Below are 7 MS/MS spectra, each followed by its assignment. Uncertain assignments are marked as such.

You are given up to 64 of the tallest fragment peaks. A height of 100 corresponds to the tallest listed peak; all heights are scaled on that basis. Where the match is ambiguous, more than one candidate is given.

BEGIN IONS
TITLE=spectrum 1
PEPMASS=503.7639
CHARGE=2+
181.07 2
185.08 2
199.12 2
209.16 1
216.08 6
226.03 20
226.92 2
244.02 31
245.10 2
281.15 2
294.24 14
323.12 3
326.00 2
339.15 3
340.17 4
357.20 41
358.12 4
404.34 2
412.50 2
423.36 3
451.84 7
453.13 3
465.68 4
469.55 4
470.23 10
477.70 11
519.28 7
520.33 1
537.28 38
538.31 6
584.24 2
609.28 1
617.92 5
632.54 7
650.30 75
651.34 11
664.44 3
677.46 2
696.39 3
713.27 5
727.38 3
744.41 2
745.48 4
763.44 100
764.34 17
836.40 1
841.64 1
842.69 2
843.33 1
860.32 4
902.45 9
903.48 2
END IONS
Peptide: NQ(deam)LINEFK
Probability correct: 65%
Competing matches: N(deam)QLINEFK - 30%
Positional isomers that this scan does not fully resolve.
Interpreted peaks, taking the likeliest candidate: {"y2+": 294.24, "y4+": 537.28, "y5+": 650.30, "y6+": 763.44, "b2+": 244.02, "b3+": 357.20, "b4+": 470.23, "b5+": 584.24, "b6+": 713.27, "b7+": 860.32, "y4-H2O+": 519.28, "y6-H2O+": 745.48, "b2-H2O+": 226.03, "b3-H2O+": 339.15, "b3-NH3+": 340.17, "b4-NH3+": 453.13, "b6-NH3+": 696.39, "a2+": 216.08, "b3+ 13C": 358.12, "y4-H2O+ 13C": 520.33, "y4+ 13C": 538.31, "y5+ 13C": 651.34, "y6+ 13C": 764.34}

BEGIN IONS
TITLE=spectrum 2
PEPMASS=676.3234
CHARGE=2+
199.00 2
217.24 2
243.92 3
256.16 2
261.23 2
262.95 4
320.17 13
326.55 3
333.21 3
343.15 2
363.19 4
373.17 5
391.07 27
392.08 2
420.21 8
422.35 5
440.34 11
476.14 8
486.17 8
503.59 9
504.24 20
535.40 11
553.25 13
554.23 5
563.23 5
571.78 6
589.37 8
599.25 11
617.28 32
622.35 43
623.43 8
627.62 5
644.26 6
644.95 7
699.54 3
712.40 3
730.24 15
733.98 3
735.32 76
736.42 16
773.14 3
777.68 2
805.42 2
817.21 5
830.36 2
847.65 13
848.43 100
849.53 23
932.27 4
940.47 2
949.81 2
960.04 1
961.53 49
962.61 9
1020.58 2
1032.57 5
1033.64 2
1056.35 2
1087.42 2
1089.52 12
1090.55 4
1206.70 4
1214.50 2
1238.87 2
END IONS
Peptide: M(ox)DGAIILSDSGQ(deam)K
Probability correct: 95%
Explained intensity: 79%
Cleavages seen: 9 of 12
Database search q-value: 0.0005
Interpreted peaks: {"y3+": 333.21, "y4+": 420.21, "y5+": 535.40, "y6+": 622.35, "y7+": 735.32, "y8+": 848.43, "y9+": 961.53, "y10+": 1032.57, "y11+": 1089.52, "b2+": 262.95, "b3+": 320.17, "b4+": 391.07, "b5+": 504.24, "b6+": 617.28, "b7+": 730.24, "y8-H2O+": 830.36, "b4-H2O+": 373.17, "b5-H2O+": 486.17, "b6-H2O+": 599.25, "b7-H2O+": 712.40, "a4+": 363.19, "a5+": 476.14, "a6+": 589.37, "b4+ 13C": 392.08, "y6+ 13C": 623.43, "y7+ 13C": 736.42, "y8+ 13C": 849.53, "y9+ 13C": 962.61, "y10+ 13C": 1033.64, "y11+ 13C": 1090.55}

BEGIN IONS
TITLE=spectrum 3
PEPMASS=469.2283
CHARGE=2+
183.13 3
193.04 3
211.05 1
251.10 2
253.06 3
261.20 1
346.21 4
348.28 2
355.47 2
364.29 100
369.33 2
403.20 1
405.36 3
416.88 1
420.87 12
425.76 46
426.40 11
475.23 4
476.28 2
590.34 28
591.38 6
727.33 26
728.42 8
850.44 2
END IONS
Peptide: PLHDENGR
Probability correct: 99%
Explained intensity: 72%
Cleavages seen: 5 of 7
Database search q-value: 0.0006
Termini: one end was not made by the enzyme
Interpreted peaks: {"y3+": 346.21, "y4+": 475.23, "y5+": 590.34, "y6+": 727.33, "y6++": 364.29, "y7++": 420.87, "b3+": 348.28, "b2-H2O+": 193.04, "a2+": 183.13, "y4+ 13C": 476.28, "y5+ 13C": 591.38, "y6+ 13C": 728.42}

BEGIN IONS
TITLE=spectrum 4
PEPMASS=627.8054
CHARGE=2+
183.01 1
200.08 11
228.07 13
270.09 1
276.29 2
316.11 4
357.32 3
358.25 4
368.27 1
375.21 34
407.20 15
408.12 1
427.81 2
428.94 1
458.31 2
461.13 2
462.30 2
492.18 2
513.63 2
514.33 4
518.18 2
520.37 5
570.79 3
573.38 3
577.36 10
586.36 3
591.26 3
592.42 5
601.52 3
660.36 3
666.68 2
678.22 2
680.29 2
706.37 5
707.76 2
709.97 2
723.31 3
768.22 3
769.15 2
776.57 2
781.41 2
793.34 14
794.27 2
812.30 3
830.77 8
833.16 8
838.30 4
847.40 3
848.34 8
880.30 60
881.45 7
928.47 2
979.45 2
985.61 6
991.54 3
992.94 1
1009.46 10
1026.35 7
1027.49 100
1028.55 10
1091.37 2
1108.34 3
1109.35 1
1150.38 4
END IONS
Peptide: NLFSSQ(deam)GIMEK
Probability correct: 99%
Explained intensity: 75%
Cleavages seen: 9 of 10
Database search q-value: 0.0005
Interpreted peaks: {"y3+": 407.20, "y4+": 520.37, "y5+": 577.36, "y6+": 706.37, "y7+": 793.34, "y8+": 880.30, "y9+": 1027.49, "y9++": 514.33, "y10++": 570.79, "b2+": 228.07, "b3+": 375.21, "b4+": 462.30, "b6+": 678.22, "b8+": 848.34, "b9+": 979.45, "y9-H2O+": 1009.46, "b3-H2O+": 357.32, "b3-NH3+": 358.25, "b6-H2O+": 660.36, "a2+": 200.08, "y3+ 13C": 408.12, "y7+ 13C": 794.27, "y8+ 13C": 881.45, "y9+ 13C": 1028.55}

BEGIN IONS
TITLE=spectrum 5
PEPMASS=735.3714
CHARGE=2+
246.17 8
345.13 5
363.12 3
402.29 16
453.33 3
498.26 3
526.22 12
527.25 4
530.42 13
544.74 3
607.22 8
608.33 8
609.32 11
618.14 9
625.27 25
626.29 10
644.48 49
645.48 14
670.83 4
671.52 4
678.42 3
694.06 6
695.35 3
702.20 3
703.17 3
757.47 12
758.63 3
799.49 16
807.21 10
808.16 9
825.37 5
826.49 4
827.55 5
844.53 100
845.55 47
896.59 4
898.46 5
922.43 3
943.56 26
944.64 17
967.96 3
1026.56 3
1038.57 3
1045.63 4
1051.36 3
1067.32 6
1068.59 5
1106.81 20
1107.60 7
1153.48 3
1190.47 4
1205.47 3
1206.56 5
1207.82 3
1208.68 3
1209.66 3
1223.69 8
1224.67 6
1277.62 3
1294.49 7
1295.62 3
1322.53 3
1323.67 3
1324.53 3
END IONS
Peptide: FSQYVSIN(deam)QGVAR
Probability correct: 45%
Competing matches: FSQ(deam)YVSINQGVAR - 15%; FSQYVSINQGVAR at M+1 - 15%; FSQYVSINQ(deam)GVAR - 10%
Interpreted peaks, taking the likeliest candidate: {"y2+": 246.17, "y4+": 402.29, "y5+": 530.42, "b3+": 363.12, "b4+": 526.22, "b5+": 625.27, "b7+": 825.37, "b9+": 1068.59, "y8-H2O+": 827.55, "y11-H2O++": 609.32, "b5-H2O+": 607.22, "b5-NH3+": 608.33, "b6-NH3+": 695.35, "b8-H2O+": 922.43, "b11-H2O+": 1206.56, "b12-H2O+": 1277.62, "a4+": 498.26, "b4+ 13C": 527.25, "b5+ 13C": 626.29}

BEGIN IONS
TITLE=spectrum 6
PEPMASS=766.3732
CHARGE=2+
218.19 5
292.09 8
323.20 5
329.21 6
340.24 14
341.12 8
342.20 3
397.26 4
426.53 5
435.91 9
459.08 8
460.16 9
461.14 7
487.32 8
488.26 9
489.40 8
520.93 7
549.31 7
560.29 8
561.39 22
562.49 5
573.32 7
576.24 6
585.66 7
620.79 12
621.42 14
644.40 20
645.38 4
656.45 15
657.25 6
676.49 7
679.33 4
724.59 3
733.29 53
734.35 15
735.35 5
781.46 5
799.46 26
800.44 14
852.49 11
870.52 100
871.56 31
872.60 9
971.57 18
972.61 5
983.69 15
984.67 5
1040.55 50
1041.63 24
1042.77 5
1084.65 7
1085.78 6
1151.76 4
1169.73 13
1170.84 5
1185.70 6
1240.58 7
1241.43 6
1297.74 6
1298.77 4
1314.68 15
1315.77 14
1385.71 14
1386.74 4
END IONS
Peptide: GYAAEGIHGDLTQ(deam)AK
Probability correct: 98%
Explained intensity: 78%
Cleavages seen: 13 of 14
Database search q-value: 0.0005
Interpreted peaks: {"y2+": 218.19, "y5+": 561.39, "y6+": 676.49, "y7+": 733.29, "y8+": 870.52, "y8++": 435.91, "y9+": 983.69, "y10+": 1040.55, "y10++": 520.93, "y11+": 1169.73, "y12+": 1240.58, "y12++": 620.79, "y13++": 656.45, "b3+": 292.09, "b6+": 549.31, "b8+": 799.46, "b10+": 971.57, "b11+": 1084.65, "b12+": 1185.70, "b13+": 1314.68, "b14+": 1385.71, "y3-H2O+": 329.21, "y8-H2O+": 852.49, "y11-H2O+": 1151.76, "b7-H2O+": 644.40, "b8-H2O+": 781.46, "b13-NH3+": 1297.74, "y5+ 13C": 562.49, "y7+ 13C": 734.35, "b8+ 13C": 800.44, "y8+ 13C": 871.56, "b10+ 13C": 972.61, "y9+ 13C": 984.67, "y10+ 13C": 1041.63, "b11+ 13C": 1085.78, "y11+ 13C": 1170.84, "y12+ 13C": 1241.43, "b13-NH3+ 13C": 1298.77, "b13+ 13C": 1315.77, "b14+ 13C": 1386.74}

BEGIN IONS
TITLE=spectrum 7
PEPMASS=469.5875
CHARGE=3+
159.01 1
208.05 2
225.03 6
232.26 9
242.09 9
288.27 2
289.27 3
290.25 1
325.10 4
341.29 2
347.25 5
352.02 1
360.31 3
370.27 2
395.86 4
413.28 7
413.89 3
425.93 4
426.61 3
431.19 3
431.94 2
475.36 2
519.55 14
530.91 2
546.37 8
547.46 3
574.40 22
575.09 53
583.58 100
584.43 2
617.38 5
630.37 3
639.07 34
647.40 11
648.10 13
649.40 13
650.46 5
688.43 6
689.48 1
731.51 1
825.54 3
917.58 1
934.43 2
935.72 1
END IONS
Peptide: IQQVIHAAAQN(deam)GR
Probability correct: 98%
Explained intensity: 79%
Cleavages seen: 9 of 12
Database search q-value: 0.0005
Interpreted peaks: {"y2+": 232.26, "y3+": 347.25, "y5+": 546.37, "y6+": 617.38, "y7+": 688.43, "y8+": 825.54, "y8++": 413.28, "y10++": 519.55, "y11++": 583.58, "y12++": 647.40, "b2+": 242.09, "b3+": 370.27, "b6++": 360.31, "b7++": 395.86, "b10++": 530.91, "y11-H2O++": 574.40, "y11-NH3++": 575.09, "y12-NH3++": 639.07, "y5+ 13C": 547.46, "y7+ 13C": 689.48}

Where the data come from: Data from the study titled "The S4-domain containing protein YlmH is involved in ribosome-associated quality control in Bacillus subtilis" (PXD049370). Species sampled: Bacillus subtilis subsp. subtilis str. 168. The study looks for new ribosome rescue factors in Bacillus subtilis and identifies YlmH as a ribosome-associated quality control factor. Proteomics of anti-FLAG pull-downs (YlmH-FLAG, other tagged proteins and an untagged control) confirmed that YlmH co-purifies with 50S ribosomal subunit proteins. The protein sample was treated with trypsin for digestion. The instrument was Q Exactive Plus. Fragment tolerance: 0.5 m/z.